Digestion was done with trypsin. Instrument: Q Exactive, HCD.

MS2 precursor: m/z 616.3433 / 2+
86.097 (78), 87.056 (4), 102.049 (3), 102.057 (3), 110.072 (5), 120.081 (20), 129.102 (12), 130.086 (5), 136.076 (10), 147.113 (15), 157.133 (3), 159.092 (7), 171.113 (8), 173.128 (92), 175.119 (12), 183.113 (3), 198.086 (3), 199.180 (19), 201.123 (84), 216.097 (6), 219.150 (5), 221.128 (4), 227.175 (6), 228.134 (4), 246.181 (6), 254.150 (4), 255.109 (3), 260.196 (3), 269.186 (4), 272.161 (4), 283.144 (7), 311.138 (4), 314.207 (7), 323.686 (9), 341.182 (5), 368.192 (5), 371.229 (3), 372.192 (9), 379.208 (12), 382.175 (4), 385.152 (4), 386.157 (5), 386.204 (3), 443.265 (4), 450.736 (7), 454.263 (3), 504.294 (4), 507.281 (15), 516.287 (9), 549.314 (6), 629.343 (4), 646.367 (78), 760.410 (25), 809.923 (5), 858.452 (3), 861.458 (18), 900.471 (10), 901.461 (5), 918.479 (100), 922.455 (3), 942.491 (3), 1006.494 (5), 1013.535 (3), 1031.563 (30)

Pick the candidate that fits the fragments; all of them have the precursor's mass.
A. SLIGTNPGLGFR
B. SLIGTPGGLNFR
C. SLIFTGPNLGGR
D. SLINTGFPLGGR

A = SLIGTNPGLGFR.

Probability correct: 99%
Fragment assignments:
- y1+ +R, 175.119
- y3+ +GF, 379.208
- y5+ +GL, 549.314
- y6+ +P, 646.367
- y6++, 323.686
- y7+ +N, 760.410
- y8+ +T, 861.458
- y9+ +G, 918.479
- y10+ +I, 1031.563
- y10++, 516.287
- b2+ +SL, 201.123
- b3+ +I, 314.207
- b4+ +G, 371.229
- y6-NH3+, 629.343
- y7-NH3++, 372.192
- y9-H2O+, 900.471
- y9-NH3+, 901.461
- y9-H2O++, 450.736
- y10-H2O++, 507.281
- b2-H2O+, 183.113
- b5-H2O+, 454.263
- a2+, 173.128
- int(IG), 171.113
- int(TN-H2O), 198.086
- int(LI-CO), 199.180
- int(TN), 216.097
- int(LI), 227.175
- int(GLG), 228.134
- int(IGT-H2O), 254.150
- int(IGT), 272.161
- int(IGTN), 386.204
- L/I immonium, 86.097
- N immonium, 87.056
- F immonium, 120.081